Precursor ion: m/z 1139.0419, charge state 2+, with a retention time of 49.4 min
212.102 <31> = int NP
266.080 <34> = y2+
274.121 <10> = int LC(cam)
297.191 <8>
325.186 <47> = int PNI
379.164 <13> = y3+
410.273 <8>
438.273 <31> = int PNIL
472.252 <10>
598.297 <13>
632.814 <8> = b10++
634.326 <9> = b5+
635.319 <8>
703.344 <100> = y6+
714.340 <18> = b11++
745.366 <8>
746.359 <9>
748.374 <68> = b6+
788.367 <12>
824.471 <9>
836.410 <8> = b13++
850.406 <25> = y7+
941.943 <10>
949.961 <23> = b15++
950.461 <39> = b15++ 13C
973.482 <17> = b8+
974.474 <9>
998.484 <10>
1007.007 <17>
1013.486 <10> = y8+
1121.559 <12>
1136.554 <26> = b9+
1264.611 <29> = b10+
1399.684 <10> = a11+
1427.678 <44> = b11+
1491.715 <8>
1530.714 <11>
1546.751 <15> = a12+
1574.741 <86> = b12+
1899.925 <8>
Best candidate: NLRSYNPQYQYFPNILC(cam)S (prob. 0.99)
Molecular formula: C103H149N27O30S | Calculated monoisotopic mass: 2276.0684 Da | Mass error: +0.4 ppm | Share of listed intensity explained: 81% | Backbone bonds with an ion: 10 of 17 | Stretches of unproven order: N1-Y5, P7-Q8, N14-I15, C17-S18

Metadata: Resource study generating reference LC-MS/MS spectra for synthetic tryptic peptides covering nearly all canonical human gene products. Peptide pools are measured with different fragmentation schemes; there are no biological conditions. Conditions of this sample: run type: standard. Dissociation method: HCD. These are synthetic peptides, not a digest.